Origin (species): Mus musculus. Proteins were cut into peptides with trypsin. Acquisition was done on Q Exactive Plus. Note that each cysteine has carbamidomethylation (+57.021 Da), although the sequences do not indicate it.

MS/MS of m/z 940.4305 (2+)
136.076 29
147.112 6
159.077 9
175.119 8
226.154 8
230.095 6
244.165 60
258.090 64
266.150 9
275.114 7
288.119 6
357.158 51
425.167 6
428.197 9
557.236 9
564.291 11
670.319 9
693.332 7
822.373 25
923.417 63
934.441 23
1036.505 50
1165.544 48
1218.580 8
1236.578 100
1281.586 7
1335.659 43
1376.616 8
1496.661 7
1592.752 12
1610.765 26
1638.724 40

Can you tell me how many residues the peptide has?
16 residues long.

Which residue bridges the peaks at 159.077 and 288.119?
The interval measures 129.042 and matches glutamate (E), residue mass 129.043.

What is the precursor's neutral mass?
The m/z less the proton mass (1.00728), all multiplied by 2, is 1878.846 Da.

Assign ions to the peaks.
175.119	y1 +R
564.291	y4 +NFQ
693.332	y5 +E
822.373	y6 +E
923.417	y7 +T
1036.505	y8 +L
1165.544	y9 +E
1236.578	y10 +A
1335.659	y11 +V
1592.752	y13 +PC
159.077	b2 +TG
288.119	b3 +E
1218.580	y10-H2O
230.095	int(PC-CO)
258.090	int(PC)
357.158	int(PCV)
428.197	int(PCVA)
557.236	int(PCVAE)
670.319	int(PCVAEL)

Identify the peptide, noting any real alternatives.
{"TGEPCVAELTEENFQR": "99%"}